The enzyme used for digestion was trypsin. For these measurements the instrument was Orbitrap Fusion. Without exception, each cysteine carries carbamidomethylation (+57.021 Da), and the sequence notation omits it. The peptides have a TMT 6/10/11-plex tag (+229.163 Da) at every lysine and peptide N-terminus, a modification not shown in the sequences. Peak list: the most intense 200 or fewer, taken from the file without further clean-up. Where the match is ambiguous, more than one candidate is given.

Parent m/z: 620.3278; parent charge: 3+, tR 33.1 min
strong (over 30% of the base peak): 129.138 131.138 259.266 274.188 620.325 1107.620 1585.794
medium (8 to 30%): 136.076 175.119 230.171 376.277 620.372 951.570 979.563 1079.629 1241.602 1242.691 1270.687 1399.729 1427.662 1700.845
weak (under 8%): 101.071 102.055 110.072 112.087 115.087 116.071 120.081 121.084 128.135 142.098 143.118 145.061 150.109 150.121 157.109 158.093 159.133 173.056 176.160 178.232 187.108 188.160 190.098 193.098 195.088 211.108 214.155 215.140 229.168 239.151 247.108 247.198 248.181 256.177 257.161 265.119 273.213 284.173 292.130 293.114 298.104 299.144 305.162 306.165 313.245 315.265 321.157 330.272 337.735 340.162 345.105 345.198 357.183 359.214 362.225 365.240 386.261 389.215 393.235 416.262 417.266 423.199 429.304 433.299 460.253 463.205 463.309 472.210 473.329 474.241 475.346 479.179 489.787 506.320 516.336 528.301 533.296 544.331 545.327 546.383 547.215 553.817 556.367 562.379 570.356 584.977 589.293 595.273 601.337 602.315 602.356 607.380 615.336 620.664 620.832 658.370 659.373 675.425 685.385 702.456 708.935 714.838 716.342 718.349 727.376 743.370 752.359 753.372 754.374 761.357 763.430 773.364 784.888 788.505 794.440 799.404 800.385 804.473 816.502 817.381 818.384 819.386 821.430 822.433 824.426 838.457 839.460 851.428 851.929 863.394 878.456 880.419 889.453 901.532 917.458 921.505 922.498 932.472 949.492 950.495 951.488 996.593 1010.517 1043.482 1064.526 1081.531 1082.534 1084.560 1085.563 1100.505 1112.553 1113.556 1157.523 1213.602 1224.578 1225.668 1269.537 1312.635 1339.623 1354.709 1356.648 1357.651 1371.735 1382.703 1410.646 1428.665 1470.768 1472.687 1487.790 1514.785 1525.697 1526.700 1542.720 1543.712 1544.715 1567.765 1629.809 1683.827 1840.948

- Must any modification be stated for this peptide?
  No, none.

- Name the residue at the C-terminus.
  That is arginine (R).

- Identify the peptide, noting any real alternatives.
  DKGGYQYEADVR (prob. 0.99)

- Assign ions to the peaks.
  274.188 = y2, 620.325 = precursor^3, 129.138 = reporter ion, 1107.620 = b6, 1585.794 = b10, 131.138 = reporter ion, 230.171 = intact tag, 175.119 = y1, 1399.729 = b8, 951.570 = a5, 1079.629 = a6, 979.563 = b5, 1270.687 = b7, 136.076 = immonium Y, 1242.691 = a7, 816.502 = b4, 1371.735 = a8, 1514.785 = y11, 158.093 = y1-NH3, 345.198 = b1, 1470.768 = b9, 257.161 = y2-NH3, 620.664 = precursor^3 iso1, 1157.523 = y10, 460.253 = y4, 1382.703 = b8-NH3, 702.456 = b2, 752.359 = y6, 293.114 = int(YE), 788.505 = a4, 1100.505 = y9, 784.888 = b10-NH3^2, 102.055 = immonium E, 101.071 = immonium Q, 589.293 = y5, 880.419 = y7, 112.087 = immonium R-NH3, 265.119 = int(YE-CO), 128.135 = reporter ion, 863.394 = y7-NH3, 1043.482 = y8, 256.177 = y2-H2O, 157.109 = y1-H2O, 389.215 = y3, 479.179 = int(YEAD), 292.130 = int(YQ), 727.376 = b9-NH3^2

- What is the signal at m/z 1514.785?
  m/z: 1514.785 | Ion: y11 | Description: the last 11 residues (KGGYQYEADVR), charge 1+

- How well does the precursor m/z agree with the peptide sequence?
  We calculate m/z 620.3282, so the error is -0.6 ppm.

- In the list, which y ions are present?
  y1, y2, y3, y4, y5, y6, y7, y8, y9, y10 and y11.